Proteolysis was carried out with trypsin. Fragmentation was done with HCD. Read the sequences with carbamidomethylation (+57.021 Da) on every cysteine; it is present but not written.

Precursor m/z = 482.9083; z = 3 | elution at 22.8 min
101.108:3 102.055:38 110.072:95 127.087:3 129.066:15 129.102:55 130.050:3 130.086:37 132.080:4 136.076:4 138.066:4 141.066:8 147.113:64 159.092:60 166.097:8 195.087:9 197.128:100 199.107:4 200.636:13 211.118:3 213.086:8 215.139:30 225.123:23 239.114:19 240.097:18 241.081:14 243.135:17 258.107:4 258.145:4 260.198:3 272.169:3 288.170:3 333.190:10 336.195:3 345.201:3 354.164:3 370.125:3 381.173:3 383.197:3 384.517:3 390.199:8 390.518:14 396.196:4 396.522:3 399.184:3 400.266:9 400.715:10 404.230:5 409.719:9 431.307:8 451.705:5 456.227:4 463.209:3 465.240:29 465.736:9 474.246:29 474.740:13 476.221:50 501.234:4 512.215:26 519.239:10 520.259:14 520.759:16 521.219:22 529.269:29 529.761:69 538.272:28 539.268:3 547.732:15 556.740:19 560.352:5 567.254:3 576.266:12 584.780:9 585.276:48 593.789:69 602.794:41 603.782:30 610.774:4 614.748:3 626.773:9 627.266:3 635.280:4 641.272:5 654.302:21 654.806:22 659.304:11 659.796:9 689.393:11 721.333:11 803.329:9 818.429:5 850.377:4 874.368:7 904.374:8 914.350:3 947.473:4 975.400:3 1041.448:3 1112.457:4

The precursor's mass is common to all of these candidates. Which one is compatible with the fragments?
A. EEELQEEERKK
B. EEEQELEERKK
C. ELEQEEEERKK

Result: C, ELEQEEEERKK.

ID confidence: 99%
Assignments: 101.11: imm K; 102.06: a1; 129.10: y1-H2O; 130.09: y1-NH3; 147.11: y1; 215.14: a2; 225.12: b2-H2O; 243.14: b2; 272.17: y4-NH3^2; 336.20: y5-H2O^2; 345.20: y5^2; 354.16: b3-H2O; 400.72: y6-H2O^2; 409.72: y6^2; 431.31: y3; 465.24: y7-H2O^2; 465.74: y7-NH3^2; 474.25: y7^2; 529.27: y8-H2O^2; 529.76: y8-NH3^2; 538.27: y8^2; 560.35: y4; 593.79: y9-H2O^2; 602.79: y9^2; 689.39: y5; 818.43: y6; 947.47: y7